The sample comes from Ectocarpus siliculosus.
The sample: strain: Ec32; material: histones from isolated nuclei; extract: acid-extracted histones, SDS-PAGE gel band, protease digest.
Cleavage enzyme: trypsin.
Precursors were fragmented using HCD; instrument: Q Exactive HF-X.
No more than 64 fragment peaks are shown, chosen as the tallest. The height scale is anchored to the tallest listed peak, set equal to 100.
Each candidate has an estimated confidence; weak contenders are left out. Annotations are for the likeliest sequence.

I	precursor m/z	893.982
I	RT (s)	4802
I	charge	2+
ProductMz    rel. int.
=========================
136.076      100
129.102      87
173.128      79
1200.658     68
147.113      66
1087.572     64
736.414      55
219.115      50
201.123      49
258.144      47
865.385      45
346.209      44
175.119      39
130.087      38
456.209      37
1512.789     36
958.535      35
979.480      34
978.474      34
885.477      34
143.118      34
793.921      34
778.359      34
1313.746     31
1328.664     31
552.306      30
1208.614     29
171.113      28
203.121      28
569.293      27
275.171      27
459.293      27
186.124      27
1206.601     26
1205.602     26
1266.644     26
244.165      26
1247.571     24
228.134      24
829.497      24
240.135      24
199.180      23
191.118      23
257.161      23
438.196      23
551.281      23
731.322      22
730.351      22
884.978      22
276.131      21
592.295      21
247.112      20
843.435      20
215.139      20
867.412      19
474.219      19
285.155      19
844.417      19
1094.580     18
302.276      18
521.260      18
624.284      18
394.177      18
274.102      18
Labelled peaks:
  147.113 y1
  275.171 y2
  346.209 y3
  459.293 y4
  829.497 y7
  958.535 y8
  1087.572 y9
  1200.658 y10
  1313.746 y11
  736.414 y13(2+)
  793.921 y14(2+)
  201.123 b2
  474.219 b5
  1328.664 b12
  1512.789 b14
  129.102 y1-H2O
  130.087 y1-NH3
  257.161 y2-H2O
  258.144 y2-NH3
  456.209 b5-H2O
  569.293 b6-H2O
  173.128 a2
  884.978 p-H2O(2+)
  885.477 p-NH3(2+)
  215.139 internal TL
  274.102 internal DGT
Possible peptides: {"SLDGTLLEEVRDIAQK": 0.99}
Theoretical neutral mass: 1785.9472 Da | Matched intensity: 50% | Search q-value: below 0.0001 | Protein: UDP-sulfoquinovose synthase, plastid (Esi_0076_0039, D8LSQ1) | Location: 440-455 | Species: Ectocarpus siliculosus